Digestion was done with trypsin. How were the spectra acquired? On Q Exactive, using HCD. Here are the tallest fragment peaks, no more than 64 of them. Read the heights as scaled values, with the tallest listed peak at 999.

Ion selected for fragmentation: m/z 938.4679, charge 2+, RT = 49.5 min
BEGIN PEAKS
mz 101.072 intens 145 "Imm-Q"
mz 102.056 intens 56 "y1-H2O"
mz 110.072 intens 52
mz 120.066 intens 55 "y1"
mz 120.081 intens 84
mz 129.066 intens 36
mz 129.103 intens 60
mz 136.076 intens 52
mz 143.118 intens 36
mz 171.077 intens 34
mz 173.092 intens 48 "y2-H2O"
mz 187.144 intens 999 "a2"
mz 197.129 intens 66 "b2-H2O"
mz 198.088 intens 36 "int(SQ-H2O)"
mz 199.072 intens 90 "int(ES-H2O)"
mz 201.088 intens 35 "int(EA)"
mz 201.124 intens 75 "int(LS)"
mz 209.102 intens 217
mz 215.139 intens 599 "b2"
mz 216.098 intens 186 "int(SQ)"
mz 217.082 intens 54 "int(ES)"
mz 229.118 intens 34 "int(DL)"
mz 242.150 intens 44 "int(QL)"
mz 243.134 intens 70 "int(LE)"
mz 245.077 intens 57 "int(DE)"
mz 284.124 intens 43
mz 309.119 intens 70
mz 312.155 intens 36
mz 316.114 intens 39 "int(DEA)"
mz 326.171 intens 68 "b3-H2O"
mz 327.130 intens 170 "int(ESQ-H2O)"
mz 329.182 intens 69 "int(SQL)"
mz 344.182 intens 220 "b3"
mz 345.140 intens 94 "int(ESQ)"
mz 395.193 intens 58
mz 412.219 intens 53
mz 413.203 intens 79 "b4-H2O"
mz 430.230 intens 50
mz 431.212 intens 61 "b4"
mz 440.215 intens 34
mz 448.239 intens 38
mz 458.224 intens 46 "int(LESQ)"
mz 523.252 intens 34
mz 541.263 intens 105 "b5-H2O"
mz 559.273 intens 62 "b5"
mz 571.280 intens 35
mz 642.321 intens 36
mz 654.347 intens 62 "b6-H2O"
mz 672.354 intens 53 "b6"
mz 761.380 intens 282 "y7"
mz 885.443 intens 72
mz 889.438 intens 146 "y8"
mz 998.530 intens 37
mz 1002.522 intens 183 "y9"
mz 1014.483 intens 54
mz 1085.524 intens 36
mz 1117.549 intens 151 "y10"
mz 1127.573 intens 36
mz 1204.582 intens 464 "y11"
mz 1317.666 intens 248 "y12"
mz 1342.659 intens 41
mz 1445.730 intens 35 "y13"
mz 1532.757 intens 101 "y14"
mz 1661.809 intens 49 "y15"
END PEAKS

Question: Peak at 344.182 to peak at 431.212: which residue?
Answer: The observed gap, 87.030, agrees with the residue mass of serine (S), 87.032.

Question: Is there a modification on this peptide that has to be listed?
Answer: No, none to report.

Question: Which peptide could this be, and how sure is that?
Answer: TLESQLSDLQGRLDEAT (near certain)

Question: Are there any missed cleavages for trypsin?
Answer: 1, located after R12.

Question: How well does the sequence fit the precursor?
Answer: Calculated m/z 938.4684 implies an error of -0.5 ppm.

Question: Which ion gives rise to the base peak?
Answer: Ion: a2. m/z: 187.144. Corresponds to the first 2 residues (TL), charge 1+, minus CO.

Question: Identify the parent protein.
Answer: Paramyosin (A0A1I8JI03), residues 1277 to 1293; it is shared, with other genes numbering 3.